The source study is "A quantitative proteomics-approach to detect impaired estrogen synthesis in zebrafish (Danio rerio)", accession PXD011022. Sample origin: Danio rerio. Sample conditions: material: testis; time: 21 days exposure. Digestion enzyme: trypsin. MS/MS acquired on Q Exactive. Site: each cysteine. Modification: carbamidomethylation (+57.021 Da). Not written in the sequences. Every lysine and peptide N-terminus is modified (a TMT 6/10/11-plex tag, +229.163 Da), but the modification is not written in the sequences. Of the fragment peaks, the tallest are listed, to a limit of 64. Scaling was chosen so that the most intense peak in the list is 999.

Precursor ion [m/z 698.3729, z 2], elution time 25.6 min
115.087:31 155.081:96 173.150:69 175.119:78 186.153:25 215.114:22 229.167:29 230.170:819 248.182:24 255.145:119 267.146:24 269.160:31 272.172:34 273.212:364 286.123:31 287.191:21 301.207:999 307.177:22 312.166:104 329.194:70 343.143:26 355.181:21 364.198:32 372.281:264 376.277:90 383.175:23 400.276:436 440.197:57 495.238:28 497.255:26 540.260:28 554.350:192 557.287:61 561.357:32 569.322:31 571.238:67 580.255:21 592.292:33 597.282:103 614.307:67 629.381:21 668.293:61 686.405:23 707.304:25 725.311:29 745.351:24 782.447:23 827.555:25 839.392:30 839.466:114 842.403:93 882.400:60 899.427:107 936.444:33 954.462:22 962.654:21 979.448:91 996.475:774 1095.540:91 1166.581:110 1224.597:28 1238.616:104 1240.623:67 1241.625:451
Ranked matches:
- AVPGPMGPMGPR 0.99
PTMs: only the fixed ones
Monoisotopic mass: 1394.7366 Da
Error: -3.8 ppm
Share of listed intensity explained: 77%
Backbone bonds with an ion: 10 of 11
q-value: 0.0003
Source protein: Chihuahua (col1a1a, Q6U1J5)
Position in protein: 160-171
Protein's organism: Danio rerio
Observed mass: 1394.731 Da
Peptide ends: one end was not made by the enzyme
Annotated peaks: 175.119 (y_1), 272.172 (y_2), 329.194 (y_3), 557.287 (y_5), 614.307 (y_6), 745.351 (y_7), 842.403 (y_8), 899.427 (y_9), 996.475 (y_10), 1095.540 (y_11), 301.207 (b_1), 400.276 (b_2), 554.350 (b_4), 782.447 (b_6), 839.466 (b_7), 255.145 (y_2-NH3), 312.166 (y_3-NH3), 540.260 (y_5-NH3), 597.282 (y_6-NH3), 882.400 (y_9-NH3), 979.448 (y_10-NH3), 273.212 (a_1), 372.281 (a_2), 155.081 (PG internal), 286.123 (GPM internal), 343.143 (GPMG internal), 383.175 (PGPM internal), 440.197 (PGPMG internal), 571.238 (PMGPMG internal), 230.170 (whole tag)